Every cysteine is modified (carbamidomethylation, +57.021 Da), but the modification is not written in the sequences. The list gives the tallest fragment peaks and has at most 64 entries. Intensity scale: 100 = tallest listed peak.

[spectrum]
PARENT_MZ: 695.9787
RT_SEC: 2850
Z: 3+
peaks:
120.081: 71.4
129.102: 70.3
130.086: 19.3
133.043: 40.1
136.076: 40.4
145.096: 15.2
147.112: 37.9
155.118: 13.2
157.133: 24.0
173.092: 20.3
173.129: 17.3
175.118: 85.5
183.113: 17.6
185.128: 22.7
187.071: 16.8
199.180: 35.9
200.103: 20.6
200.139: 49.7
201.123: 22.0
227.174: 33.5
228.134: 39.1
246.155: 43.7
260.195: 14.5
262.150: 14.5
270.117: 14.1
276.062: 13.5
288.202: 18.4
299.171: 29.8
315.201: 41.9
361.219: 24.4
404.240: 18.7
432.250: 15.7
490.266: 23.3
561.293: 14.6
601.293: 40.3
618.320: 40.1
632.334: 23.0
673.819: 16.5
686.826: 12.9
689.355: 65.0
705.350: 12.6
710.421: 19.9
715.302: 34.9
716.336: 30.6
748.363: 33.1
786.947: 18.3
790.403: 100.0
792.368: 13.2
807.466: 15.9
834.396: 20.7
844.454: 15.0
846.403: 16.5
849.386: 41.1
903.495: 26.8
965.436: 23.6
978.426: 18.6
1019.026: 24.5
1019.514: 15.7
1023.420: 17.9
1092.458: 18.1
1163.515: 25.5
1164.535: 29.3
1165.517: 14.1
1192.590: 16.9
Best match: KADGASAFCDCLTAQESVR
Certainty: confident
Modified residues: only the fixed ones | Calculated mass: 2084.9255 Da | Precursor mass error: -5.4 ppm | Explained intensity: 35% | Cleavages seen: 11 of 18 | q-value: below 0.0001 | Protein's organism: Mus musculus | Residues whose order the peaks leave open: K1-A2, D3-A7, C9-D10, S17-V18
Ion assignments:
  120.081 imm F
  133.043 imm C(cam)
  175.118 y(1)
  183.113 b(2)-17
  200.139 b(2)
  361.219 y(3)
  490.266 y(4)
  601.293 b(7)
  618.320 y(5)
  689.355 y(6)
  748.363 b(8)
  790.403 y(7)
  903.495 y(8)
  1023.420 b(10)

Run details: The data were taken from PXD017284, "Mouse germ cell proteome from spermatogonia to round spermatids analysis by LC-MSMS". Species of origin: Mus musculus. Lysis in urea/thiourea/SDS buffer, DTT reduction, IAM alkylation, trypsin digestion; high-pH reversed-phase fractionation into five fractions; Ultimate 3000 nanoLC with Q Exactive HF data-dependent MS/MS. Sample conditions: material: male germ cells; time: round spermatids; fraction: fraction 1. Enzyme used for proteolysis: trypsin. The instrument was Q Exactive HF, and the fragmentation method was HCD.